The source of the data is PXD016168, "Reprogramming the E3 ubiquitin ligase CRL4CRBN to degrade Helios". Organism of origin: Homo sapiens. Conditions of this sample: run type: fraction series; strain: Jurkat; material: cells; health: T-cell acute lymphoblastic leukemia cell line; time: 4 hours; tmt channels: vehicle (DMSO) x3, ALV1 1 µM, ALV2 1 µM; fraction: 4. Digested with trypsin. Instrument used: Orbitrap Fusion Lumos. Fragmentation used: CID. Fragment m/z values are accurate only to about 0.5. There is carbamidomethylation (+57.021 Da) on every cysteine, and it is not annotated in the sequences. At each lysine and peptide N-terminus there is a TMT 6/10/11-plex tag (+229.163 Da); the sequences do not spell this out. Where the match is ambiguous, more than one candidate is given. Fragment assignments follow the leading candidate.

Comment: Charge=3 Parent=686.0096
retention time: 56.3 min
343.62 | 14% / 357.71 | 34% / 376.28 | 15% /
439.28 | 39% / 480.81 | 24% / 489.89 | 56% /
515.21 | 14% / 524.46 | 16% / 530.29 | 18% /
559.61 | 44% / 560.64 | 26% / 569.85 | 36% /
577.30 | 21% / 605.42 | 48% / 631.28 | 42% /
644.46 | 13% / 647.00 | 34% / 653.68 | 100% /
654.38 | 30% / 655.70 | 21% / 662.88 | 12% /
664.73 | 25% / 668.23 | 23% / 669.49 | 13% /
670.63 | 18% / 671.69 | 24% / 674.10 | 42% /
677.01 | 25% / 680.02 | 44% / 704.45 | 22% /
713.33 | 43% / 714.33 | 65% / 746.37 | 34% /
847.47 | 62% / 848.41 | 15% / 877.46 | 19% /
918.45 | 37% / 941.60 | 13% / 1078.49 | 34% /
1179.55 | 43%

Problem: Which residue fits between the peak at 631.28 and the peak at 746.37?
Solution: Observed 115.09, residue mass 115.03, matched to aspartate (D).

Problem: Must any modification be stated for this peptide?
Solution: No, none.

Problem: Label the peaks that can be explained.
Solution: b4^2 357.71, b5^2 439.28, b6^2 489.89, y4 530.29, b7^2 569.85, b3 577.30, b8^2 605.42, y5 631.28, b9-H2O^2 647.00, b9^2 655.70, y11-H2O^2 662.88, y11^2 671.69, precursor-H2O^3 680.02, b10-H2O^2 704.45, b10^2 713.33, b4 714.33, y6 746.37, y7 847.47, y7 M+1 848.41, b5 877.46, y8 918.45, b14^2 941.60, y9 1078.49, y10 1179.55

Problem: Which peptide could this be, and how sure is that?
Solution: LFSHYTCATDTQNIR (prob. 99%)

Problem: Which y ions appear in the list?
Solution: y4, y5, y6, y7, y8, y9, y10 and y11.

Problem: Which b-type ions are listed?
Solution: b3, b4, b5, b6, b7, b8, b9, b10 and b14.

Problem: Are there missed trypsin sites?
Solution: No missed sites.